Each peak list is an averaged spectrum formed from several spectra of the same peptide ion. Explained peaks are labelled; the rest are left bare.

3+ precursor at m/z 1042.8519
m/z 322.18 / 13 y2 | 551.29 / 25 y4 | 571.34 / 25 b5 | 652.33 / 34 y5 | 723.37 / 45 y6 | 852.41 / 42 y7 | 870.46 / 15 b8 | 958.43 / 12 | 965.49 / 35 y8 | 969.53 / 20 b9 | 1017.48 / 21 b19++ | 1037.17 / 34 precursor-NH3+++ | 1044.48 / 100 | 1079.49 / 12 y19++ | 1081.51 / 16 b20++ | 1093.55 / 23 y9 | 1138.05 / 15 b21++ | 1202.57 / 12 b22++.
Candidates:
1. KLESLPAMVSGVYSDDNNLQLEATTQFR	90%
PTMs: none
Calculated monoisotopic mass: 3125.5339 Da
Intensity explained: 78%
Bonds covered: 10 of 27
Order not shown by the fragments: K1-L5, P6-M8, S10-L19, T25-Q26, F27-R28

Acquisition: Species of origin: Zea mays. Fragmentation technique: CID.